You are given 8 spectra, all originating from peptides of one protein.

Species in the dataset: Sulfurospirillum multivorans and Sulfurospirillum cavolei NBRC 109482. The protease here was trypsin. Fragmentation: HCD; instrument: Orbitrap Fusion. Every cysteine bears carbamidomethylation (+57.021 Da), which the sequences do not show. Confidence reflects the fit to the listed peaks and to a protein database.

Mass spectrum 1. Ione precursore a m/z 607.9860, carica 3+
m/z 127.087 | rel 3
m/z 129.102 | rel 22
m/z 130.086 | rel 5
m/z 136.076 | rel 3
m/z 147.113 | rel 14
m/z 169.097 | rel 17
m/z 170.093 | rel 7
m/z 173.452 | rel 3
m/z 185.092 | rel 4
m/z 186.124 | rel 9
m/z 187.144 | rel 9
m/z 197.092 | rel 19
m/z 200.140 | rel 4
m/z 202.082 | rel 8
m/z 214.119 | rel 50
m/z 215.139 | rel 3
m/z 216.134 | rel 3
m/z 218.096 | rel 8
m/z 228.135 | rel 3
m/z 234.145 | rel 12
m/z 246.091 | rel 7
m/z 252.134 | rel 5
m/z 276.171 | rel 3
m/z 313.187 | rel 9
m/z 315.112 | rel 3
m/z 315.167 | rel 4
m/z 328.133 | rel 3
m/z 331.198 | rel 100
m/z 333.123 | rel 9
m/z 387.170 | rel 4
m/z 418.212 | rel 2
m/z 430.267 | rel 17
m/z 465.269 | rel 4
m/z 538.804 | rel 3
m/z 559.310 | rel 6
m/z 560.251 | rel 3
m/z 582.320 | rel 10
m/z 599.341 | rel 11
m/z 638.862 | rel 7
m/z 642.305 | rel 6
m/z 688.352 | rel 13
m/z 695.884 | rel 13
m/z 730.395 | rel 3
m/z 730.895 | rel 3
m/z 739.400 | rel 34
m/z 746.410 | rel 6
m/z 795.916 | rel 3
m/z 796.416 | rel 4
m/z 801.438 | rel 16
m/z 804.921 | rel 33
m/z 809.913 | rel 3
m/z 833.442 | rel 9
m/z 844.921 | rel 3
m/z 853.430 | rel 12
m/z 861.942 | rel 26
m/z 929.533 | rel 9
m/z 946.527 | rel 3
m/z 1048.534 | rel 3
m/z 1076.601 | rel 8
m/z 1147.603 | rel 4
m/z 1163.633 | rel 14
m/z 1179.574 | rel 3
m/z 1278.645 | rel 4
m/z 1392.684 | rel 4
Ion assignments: 129.102 = y1-H2O, 130.086 = y1-NH3, 147.113 = y1, 185.092 = internal PS, 186.124 = a2, 197.092 = b2-NH3, 200.140 = internal NL-CO, 202.082 = internal SN, 214.119 = b2, 216.134 = y2-H2O, 218.096 = internal NM-CO, 228.135 = internal NL, 234.145 = y2, 246.091 = internal NM, 276.171 = internal FK, 313.187 = y3-H2O, 315.112 = internal NMS-H2O, 315.167 = internal SNL, 328.133 = b3-NH3, 331.198 = y3, 333.123 = internal NMS, 430.267 = y4, 465.269 = y8(2+), 538.804 = y9(2+), 559.310 = y5, 582.320 = y10(2+), 638.862 = y11(2+), 688.352 = y6, 695.884 = y12(2+), 730.395 = y13-H2O(2+), 730.895 = y13-H2O(2+) iso1, 739.400 = y13(2+), 795.916 = y14-H2O(2+), 796.416 = y14-H2O(2+) iso1, 801.438 = y7, 804.921 = y14(2+), 853.430 = y15-NH3(2+), 861.942 = y15(2+), 929.533 = y8, 1076.601 = y9, 1163.633 = y10, 1392.684 = b12
Top hit: VNMSNLSFKIEEVPSK
Confidence: high

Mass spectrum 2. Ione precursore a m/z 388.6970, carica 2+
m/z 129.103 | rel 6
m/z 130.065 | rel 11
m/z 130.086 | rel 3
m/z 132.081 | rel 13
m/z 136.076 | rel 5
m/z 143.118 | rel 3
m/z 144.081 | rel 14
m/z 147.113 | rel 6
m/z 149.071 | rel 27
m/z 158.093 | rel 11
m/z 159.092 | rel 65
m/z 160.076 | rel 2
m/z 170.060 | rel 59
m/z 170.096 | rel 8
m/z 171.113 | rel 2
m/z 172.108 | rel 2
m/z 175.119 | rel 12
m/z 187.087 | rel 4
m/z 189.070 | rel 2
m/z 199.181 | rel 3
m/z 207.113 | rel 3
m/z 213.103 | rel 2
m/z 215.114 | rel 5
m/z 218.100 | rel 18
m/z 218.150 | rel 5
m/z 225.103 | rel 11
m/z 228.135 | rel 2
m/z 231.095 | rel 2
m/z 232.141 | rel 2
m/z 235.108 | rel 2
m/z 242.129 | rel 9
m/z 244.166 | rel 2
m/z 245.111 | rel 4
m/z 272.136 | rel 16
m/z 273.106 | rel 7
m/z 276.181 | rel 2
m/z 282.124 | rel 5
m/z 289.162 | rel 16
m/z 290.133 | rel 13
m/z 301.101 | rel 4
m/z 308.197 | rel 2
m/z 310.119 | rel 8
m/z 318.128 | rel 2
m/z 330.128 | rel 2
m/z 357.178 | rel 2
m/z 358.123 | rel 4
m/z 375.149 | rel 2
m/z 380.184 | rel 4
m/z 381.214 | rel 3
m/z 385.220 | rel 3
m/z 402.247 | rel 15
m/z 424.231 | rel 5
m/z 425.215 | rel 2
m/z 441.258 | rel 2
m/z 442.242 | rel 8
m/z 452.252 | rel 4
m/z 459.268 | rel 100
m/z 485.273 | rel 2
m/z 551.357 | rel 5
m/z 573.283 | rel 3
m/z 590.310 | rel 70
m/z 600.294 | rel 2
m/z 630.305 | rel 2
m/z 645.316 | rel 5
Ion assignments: 143.118 = internal GL-CO, 158.093 = y1-NH3, 159.092 = immonium W, 171.113 = internal GL, 175.119 = y1, 189.070 = internal MG, 215.114 = y2-NH3, 228.135 = internal GLG, 232.141 = y2, 272.136 = y3-NH3, 289.162 = y3, 290.133 = a2, 318.128 = b2, 375.149 = b3, 380.184 = parent-NH3(2+), 385.220 = y4-NH3, 402.247 = y4, 442.242 = y5-NH3, 459.268 = y5, 573.283 = y6-NH3, 590.310 = y6
Top hit: WMGLGGR
Confidence: high

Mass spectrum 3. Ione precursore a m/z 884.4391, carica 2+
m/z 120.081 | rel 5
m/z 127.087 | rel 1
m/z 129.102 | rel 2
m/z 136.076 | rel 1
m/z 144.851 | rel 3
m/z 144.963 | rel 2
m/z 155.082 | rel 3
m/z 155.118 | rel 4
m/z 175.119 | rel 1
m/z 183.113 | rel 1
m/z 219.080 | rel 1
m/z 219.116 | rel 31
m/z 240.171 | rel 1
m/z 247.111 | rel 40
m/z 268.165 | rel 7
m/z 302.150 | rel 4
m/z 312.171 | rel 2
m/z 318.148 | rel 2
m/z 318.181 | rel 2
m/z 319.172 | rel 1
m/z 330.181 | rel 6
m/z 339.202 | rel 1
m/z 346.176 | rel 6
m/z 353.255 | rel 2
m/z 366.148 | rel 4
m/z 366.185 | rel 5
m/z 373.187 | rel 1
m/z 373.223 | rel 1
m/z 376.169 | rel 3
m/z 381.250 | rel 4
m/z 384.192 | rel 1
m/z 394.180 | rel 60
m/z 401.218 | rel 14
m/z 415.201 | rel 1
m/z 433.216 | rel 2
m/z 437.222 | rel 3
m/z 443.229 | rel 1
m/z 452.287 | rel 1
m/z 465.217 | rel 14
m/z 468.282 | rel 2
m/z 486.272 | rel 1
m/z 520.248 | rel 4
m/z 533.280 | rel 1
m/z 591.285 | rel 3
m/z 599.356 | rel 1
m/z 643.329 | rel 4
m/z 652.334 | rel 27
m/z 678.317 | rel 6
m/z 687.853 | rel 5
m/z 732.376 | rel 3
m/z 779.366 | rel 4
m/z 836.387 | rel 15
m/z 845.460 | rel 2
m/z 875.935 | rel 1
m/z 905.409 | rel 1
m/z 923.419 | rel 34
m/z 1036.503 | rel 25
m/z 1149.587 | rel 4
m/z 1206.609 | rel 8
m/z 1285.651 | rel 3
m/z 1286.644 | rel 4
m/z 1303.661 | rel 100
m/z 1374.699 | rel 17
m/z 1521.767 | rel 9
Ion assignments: 120.081 = immonium F, 127.087 = internal PG-CO, 155.082 = internal PG, 175.119 = y1, 183.113 = b2-CH4SO, 219.116 = a2, 247.111 = b2, 268.165 = internal PGL, 302.150 = y3-NH3, 318.181 = internal VFA, 319.172 = y3, 330.181 = b3-CH4SO, 339.202 = internal APGL, 366.185 = a3, 373.187 = internal FAPG, 376.169 = b3-H2O, 381.250 = internal PGLL, 394.180 = b3, 401.218 = b4-CH4SO, 415.201 = y4-H2O, 433.216 = y4, 437.222 = a4, 465.217 = b4, 468.282 = internal PGLLS, 520.248 = y5, 591.285 = y6, 643.329 = y14-H2O(2+), 652.334 = y14(2+), 678.317 = y7, 687.853 = y15(2+), 732.376 = b7, 779.366 = y8, 836.387 = y9, 845.460 = b8, 905.409 = y10-H2O, 923.419 = y10, 1036.503 = y11, 1149.587 = y12, 1206.609 = y13, 1285.651 = y14-H2O, 1286.644 = y14-NH3, 1303.661 = y14, 1374.699 = y15, 1521.767 = y16
Top hit: M(+15.99)VFAPGLLSGTSASNSGR
Confidence: high

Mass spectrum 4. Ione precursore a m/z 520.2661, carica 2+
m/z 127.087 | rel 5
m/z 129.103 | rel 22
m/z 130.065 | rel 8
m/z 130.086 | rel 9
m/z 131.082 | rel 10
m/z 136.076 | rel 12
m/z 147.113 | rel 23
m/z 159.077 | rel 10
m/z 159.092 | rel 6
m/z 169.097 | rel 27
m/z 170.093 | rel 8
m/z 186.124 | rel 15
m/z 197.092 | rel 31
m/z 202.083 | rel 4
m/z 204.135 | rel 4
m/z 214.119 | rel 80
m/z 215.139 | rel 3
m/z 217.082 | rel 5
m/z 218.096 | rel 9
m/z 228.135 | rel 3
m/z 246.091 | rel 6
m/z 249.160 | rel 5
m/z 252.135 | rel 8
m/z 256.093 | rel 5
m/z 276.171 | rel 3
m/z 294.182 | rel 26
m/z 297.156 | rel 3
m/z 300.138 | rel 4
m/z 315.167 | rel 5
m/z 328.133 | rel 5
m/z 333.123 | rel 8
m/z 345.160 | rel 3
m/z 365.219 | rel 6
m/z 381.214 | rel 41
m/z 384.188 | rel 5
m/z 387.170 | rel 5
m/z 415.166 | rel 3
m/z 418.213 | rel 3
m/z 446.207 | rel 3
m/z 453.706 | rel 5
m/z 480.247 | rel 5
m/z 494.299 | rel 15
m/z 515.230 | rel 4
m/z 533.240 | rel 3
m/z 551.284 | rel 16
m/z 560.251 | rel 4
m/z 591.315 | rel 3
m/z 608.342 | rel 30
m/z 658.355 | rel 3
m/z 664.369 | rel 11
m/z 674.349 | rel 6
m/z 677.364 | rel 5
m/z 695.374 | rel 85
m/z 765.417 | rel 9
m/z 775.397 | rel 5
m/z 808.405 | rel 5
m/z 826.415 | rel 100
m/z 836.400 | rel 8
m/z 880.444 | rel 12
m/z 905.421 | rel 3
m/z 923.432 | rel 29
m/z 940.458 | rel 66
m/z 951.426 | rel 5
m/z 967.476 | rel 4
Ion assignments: 129.103 = y1-H2O, 130.086 = y1-NH3, 147.113 = y1, 186.124 = a2, 197.092 = b2-NH3, 202.083 = internal SN, 214.119 = b2, 218.096 = internal NM-CO, 228.135 = internal NL, 246.091 = internal NM, 276.171 = y2-H2O, 294.182 = y2, 297.156 = internal SNL-H2O, 315.167 = internal SNL, 328.133 = b3-NH3, 333.123 = internal NMS, 345.160 = b3, 381.214 = y3, 415.166 = b4-NH3, 446.207 = internal MSNL, 494.299 = y4, 591.315 = y5-NH3, 608.342 = y5, 677.364 = y6-H2O, 695.374 = y6, 808.405 = y7-H2O, 826.415 = y7, 923.432 = y8-NH3, 940.458 = y8
Top hit: VNMSNLSFK
Confidence: high

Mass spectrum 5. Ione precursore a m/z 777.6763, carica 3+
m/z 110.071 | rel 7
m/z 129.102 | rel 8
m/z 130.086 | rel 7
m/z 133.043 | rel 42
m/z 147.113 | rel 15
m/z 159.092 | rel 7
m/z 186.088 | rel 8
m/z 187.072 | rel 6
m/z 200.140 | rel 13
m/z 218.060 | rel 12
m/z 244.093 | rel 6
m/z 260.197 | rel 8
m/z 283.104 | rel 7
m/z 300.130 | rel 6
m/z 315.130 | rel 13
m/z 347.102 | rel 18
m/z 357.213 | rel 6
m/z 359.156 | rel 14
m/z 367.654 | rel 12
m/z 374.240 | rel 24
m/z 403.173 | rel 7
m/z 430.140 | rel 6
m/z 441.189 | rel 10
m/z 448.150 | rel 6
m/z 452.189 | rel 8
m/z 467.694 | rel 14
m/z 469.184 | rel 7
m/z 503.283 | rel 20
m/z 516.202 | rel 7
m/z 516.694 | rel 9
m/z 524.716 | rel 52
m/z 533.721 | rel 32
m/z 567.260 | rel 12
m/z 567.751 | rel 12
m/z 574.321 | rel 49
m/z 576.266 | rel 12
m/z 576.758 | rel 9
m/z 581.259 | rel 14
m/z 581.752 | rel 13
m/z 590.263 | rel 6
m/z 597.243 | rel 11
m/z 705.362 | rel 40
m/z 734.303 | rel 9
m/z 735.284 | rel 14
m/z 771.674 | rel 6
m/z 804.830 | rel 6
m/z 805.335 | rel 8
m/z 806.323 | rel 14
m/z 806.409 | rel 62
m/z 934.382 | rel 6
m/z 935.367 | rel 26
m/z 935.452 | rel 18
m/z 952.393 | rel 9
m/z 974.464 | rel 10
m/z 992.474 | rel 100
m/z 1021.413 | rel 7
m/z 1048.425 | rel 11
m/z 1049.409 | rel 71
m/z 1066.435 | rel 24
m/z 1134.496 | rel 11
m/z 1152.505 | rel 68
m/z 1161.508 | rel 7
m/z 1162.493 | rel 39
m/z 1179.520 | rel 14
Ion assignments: 110.071 = immonium H, 129.102 = y1-H2O, 130.086 = y1-NH3, 133.043 = immonium C(cam), 147.113 = y1, 159.092 = immonium W, 186.088 = b2, 187.072 = internal GE, 218.060 = internal CG, 244.093 = internal EN, 260.197 = y2, 283.104 = b3-NH3, 300.130 = b3, 315.130 = internal AEN, 347.102 = internal CGE, 357.213 = y3-NH3, 367.654 = b6-H2O(2+), 374.240 = y3, 403.173 = b7-H2O(2+), 448.150 = internal CGET, 452.189 = internal HAEN, 467.694 = b8-H2O(2+), 469.184 = b4-NH3, 503.283 = y4, 524.716 = b9-H2O(2+), 533.721 = b9(2+), 567.751 = y10-H2O(2+), 574.321 = y5, 576.758 = y10(2+), 581.259 = b10-H2O(2+), 581.752 = b10-NH3(2+), 590.263 = b10(2+), 597.243 = b5-H2O, 705.362 = y6, 734.303 = b6-H2O, 735.284 = b6-NH3, 771.674 = parent-H2O(3+), 804.830 = b14-H2O(2+), 805.335 = b7-H2O, 806.323 = b7-NH3, 806.409 = y7, 934.382 = b8-H2O, 935.367 = b8-NH3, 935.452 = y8, 952.393 = b8, 974.464 = y9-H2O, 992.474 = y9, 1048.425 = b9-H2O, 1049.409 = b9-NH3, 1066.435 = b9, 1134.496 = y10-H2O, 1152.505 = y10, 1161.508 = b10-H2O, 1162.493 = b10-NH3, 1179.520 = b10
Top hit: QGNWEHAENICGETMAENIK
Confidence: high

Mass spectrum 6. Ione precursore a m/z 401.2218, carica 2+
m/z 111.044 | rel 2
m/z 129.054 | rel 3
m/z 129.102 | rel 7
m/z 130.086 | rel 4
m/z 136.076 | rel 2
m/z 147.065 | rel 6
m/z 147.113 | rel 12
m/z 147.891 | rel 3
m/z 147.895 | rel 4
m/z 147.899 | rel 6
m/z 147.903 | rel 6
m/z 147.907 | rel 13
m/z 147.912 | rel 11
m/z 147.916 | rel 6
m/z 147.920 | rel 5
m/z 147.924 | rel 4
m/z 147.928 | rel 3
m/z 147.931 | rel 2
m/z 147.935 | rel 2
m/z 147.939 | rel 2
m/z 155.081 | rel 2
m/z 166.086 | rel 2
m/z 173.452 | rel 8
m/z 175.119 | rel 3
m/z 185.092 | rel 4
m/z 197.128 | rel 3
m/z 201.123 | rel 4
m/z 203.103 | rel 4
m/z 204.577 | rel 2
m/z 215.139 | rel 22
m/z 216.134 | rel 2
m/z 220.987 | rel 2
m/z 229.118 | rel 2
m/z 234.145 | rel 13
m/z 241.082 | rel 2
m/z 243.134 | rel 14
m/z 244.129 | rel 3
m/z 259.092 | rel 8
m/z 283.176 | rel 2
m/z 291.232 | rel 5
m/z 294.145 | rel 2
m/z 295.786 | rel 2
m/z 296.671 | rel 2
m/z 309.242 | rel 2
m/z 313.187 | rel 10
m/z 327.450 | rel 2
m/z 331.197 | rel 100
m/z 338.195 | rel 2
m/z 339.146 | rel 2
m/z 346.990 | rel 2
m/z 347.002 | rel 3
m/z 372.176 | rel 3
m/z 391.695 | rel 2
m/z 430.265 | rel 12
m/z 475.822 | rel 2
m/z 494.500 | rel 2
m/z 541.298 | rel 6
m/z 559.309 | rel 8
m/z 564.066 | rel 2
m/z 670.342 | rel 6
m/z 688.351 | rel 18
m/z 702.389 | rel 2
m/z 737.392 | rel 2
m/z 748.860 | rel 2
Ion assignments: 129.102 = y1-H2O, 130.086 = y1-NH3, 147.113 = y1, 185.092 = internal PS, 197.128 = internal VP, 201.123 = internal EV-CO, 215.139 = a2, 216.134 = y2-H2O, 229.118 = internal EV, 234.145 = y2, 241.082 = internal EE-H2O, 243.134 = b2, 259.092 = internal EE, 313.187 = y3-H2O, 331.197 = y3, 372.176 = b3, 430.265 = y4, 541.298 = y5-H2O, 559.309 = y5, 670.342 = y6-H2O, 688.351 = y6
Top hit: IEEVPSK
Confidence: high

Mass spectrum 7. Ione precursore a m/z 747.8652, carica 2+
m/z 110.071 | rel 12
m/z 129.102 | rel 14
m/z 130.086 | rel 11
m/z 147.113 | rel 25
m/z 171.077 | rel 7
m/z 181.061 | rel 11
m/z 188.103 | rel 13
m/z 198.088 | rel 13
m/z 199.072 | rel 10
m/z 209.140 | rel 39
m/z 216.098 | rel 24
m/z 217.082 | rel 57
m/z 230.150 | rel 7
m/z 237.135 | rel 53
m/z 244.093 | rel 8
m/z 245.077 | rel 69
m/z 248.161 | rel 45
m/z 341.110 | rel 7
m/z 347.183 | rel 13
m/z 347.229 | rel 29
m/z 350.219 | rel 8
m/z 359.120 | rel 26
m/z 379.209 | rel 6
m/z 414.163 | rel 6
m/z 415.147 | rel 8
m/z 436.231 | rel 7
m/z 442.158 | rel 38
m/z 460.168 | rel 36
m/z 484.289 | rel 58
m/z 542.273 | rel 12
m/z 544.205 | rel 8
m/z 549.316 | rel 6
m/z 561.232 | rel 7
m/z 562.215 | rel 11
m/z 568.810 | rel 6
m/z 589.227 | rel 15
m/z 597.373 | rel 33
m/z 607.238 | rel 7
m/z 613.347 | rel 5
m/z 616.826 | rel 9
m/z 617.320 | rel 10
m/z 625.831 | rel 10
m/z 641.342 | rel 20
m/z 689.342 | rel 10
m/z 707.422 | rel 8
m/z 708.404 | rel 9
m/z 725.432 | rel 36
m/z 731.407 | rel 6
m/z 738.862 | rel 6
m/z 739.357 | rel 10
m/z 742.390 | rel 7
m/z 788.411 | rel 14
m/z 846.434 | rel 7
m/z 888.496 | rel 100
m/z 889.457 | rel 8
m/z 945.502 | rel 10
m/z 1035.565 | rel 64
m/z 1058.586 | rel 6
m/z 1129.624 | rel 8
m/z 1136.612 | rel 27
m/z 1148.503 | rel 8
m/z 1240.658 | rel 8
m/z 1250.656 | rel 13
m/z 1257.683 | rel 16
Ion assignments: 110.071 = immonium H, 129.102 = y1-H2O, 130.086 = y1-NH3, 147.113 = y1, 188.103 = internal NT-CO, 198.088 = internal NT-H2O, 209.140 = internal HV-CO, 216.098 = internal NT, 217.082 = a2, 230.150 = y2-H2O, 237.135 = internal HV, 244.093 = internal EN, 245.077 = b2, 248.161 = y2, 341.110 = b3-H2O, 347.229 = y3, 350.219 = internal LHV, 359.120 = b3, 379.209 = internal QLH, 442.158 = b4-H2O, 460.168 = b4, 484.289 = y4, 542.273 = internal YQLH, 568.810 = y9(2+), 589.227 = b5-H2O, 597.373 = y5, 607.238 = b5, 616.826 = y10-H2O(2+), 617.320 = y10-NH3(2+), 625.831 = y10(2+), 707.422 = y6-H2O, 708.404 = y6-NH3, 725.432 = y6, 738.862 = parent-H2O(2+), 739.357 = parent-NH3(2+), 888.496 = y7, 1035.565 = y8, 1136.612 = y9, 1148.503 = b9, 1250.656 = y10
Top hit: DENTFYQLHVTK
Confidence: high

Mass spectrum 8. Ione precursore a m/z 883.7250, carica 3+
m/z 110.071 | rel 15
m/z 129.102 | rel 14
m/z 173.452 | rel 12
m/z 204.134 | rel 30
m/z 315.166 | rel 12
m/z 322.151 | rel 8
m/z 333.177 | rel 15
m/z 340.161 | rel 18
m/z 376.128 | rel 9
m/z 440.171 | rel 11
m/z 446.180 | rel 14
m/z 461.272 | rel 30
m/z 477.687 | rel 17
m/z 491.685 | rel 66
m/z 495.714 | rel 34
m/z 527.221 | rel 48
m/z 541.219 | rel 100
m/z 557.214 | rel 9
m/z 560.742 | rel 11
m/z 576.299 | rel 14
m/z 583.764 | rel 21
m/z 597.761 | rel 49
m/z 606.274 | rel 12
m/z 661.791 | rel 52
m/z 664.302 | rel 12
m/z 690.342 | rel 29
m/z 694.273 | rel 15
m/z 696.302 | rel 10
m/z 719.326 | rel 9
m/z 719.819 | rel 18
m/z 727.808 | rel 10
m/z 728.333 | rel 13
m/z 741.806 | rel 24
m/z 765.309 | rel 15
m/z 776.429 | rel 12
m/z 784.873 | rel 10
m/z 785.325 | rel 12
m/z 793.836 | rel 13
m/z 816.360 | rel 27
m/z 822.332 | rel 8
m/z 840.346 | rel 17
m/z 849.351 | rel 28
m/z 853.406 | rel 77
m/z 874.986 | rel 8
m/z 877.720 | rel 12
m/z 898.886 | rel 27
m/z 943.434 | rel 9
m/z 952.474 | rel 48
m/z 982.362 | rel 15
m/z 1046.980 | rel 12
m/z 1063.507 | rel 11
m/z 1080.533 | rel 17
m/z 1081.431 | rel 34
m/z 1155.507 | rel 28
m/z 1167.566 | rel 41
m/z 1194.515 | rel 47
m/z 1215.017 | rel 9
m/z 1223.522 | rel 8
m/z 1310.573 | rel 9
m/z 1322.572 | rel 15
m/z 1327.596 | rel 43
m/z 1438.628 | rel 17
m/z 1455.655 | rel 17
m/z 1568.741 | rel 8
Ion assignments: 110.071 = immonium H, 129.102 = y1-H2O, 204.134 = y2, 315.166 = y3-H2O, 322.151 = b3-H2O, 333.177 = y3, 340.161 = b3, 376.128 = internal QCS, 461.272 = y4, 491.685 = b9(2+), 541.219 = b10(2+), 557.214 = b5, 576.299 = y5, 597.761 = b11(2+), 661.791 = b12(2+), 664.302 = y11(2+), 690.342 = y6, 694.273 = b6, 719.326 = y12-H2O(2+), 719.819 = y12-NH3(2+), 728.333 = y12(2+), 741.806 = b13(2+), 765.309 = b7, 784.873 = y13(2+), 785.325 = b14(2+), 816.360 = y21(3+), 822.332 = b8, 840.346 = b15-H2O(2+), 849.351 = b15(2+), 853.406 = y7, 877.720 = parent-H2O(3+), 898.886 = b16(2+), 952.474 = y8, 982.362 = b9, 1046.980 = y18(2+), 1063.507 = y9-NH3, 1080.533 = y9, 1081.431 = b10, 1155.507 = y20(2+), 1167.566 = y10, 1194.515 = b11, 1215.017 = b21-NH3(2+), 1223.522 = b21(2+), 1310.573 = y11-NH3, 1322.572 = b12, 1327.596 = y11, 1438.628 = y12-NH3, 1455.655 = y12, 1568.741 = y13
Top hit: TTHGCHAGCVIQCSQVYNDKEGK
Confidence: high

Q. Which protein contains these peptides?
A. Aldehyde ferredoxin oxidoreductase (aor, A0AA86AMM1, Sulfurospirillum multivorans).

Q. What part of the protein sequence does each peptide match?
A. VNMSNLSFK (8-16), VNMSNLSFKIEEVPSK (8-23), IEEVPSK (17-23), WMGLGGR (24-30), MVFAPGLLSGTSASNSGR (54-71), DENTFYQLHVTK (113-124), QGNWEHAENICGETMAENIK (266-285), TTHGCHAGCVIQCSQVYNDKEGK (291-313).

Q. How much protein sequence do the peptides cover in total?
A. Residue count: 96 covered of 578 total (17%).